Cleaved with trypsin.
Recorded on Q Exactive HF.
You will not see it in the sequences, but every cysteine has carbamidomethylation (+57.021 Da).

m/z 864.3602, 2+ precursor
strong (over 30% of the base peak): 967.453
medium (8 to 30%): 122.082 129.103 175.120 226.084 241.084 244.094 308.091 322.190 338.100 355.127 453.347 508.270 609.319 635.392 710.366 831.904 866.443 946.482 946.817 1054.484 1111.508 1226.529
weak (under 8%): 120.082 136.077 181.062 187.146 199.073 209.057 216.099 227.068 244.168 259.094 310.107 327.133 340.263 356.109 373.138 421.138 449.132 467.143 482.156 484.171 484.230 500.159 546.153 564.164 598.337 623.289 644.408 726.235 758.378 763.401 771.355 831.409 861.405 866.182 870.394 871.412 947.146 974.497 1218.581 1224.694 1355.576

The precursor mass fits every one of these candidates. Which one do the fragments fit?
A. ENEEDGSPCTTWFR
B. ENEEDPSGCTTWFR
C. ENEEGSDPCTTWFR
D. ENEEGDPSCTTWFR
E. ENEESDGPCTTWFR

Candidate A. Matching b and y ions: 14 for A, 11 for B, 12 for C, 11 for D and 12 for E.

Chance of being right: 0.99
Labelled peaks: imm(F) 120.082 | y1+ 175.120 | a2+ 216.099 | b2-H2O+ 226.084 | b2-NH3+ 227.068 | internal EE-H2O 241.084 | b2+ 244.094 | internal EE 259.094 | y2+ 322.190 | b3-H2O+ 355.127 | b3-NH3+ 356.109 | b3+ 373.138 | b4-H2O+ 484.171 | y7++ 484.230 | y3+ 508.270 | y4+ 609.319 | y5+ 710.366 | y6+ 870.394 | y7+ 967.453 | y8+ 1054.484 | y9+ 1111.508 | y10+ 1226.529 | y11+ 1355.576